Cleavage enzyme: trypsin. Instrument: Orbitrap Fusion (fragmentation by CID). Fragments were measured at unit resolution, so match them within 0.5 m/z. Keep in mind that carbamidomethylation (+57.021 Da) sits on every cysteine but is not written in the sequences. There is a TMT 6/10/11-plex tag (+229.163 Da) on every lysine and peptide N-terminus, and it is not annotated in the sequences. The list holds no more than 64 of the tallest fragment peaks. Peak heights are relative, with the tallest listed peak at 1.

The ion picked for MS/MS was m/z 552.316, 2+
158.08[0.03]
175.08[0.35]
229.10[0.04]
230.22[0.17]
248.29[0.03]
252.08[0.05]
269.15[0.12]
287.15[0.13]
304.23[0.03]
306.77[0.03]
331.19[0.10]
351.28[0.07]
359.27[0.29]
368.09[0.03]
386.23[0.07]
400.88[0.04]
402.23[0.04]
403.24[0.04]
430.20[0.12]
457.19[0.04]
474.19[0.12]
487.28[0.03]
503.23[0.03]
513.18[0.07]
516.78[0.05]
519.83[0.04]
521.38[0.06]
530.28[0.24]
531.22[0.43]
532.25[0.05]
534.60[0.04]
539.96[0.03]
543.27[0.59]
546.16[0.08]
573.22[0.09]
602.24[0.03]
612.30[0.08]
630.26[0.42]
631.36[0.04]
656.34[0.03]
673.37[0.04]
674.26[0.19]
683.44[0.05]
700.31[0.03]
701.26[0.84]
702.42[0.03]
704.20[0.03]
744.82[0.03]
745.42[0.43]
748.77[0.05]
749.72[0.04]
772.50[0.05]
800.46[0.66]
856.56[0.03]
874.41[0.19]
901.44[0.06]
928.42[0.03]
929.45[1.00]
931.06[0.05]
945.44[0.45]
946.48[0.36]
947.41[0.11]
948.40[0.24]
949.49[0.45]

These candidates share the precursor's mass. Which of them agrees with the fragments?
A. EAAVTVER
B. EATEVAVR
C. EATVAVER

C, i.e. EATVAVER. Counting the matched b and y ions gives 10 for A, 9 for B and 15 for C.

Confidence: 99%
Labelled peaks:
158.08 y1-17
175.08 y1
287.15 y5^2+ or y2-17
304.23 y2
331.19 a1
359.27 b1
386.23 y3-17
402.23 a2
430.20 b2
457.19 y4-17
474.19 y4
503.23 a3
513.18 b3-18
531.22 b3
532.25 b3 isotope
543.27 parent-18^2+
573.22 y5
612.30 b4-18
630.26 b4
631.36 b4 isotope
656.34 y6-18
673.37 a5
674.26 y6
701.26 b5
702.42 b5 isotope
745.42 y7
800.46 b6
901.44 a7
929.45 b7